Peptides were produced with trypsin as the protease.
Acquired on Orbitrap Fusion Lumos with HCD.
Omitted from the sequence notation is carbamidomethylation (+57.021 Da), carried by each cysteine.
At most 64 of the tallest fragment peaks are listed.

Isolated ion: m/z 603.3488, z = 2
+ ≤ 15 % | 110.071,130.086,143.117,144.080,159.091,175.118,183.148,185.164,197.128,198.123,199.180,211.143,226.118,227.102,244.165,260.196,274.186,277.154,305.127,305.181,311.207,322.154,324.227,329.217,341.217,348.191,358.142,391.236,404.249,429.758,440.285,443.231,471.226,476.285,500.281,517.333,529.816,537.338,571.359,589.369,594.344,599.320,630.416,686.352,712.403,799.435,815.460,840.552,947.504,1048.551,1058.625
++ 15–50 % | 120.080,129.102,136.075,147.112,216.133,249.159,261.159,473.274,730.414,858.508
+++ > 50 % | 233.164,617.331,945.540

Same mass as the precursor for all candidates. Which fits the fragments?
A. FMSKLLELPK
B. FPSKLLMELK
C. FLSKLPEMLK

(C)
Matched b and y ions by option: 5 for A, 4 for B and 16 for C.

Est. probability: 0.99
Marked peaks: 617.331 = y5 | 945.540 = y8 | 233.164 = a2 | 730.414 = y6 | 129.102 = y1-H2O | 120.080 = imm. F | 261.159 = b2 | 216.133 = int(SK) | 147.112 = y1 | 858.508 = y7 | 473.274 = y8++ | 183.148 = int(LP-CO) | 471.226 = int(LPEM) | 529.816 = y9++ | 589.369 = b5 | 130.086 = y1-NH3 | 391.236 = y3 | 358.142 = int(PEM) | 260.196 = y2 | 211.143 = int(LP) | 815.460 = b7 | 227.102 = int(PE) | 571.359 = b5-H2O | 329.217 = int(LSK) | 348.191 = b3 | 1058.625 = y9 | 712.403 = y6-H2O | 599.320 = y5-H2O | 476.285 = b4 | 311.207 = int(LSK-H2O) | 198.123 = int(SK-H2O) | 594.344 = precursor-H2O++ | 429.758 = y7++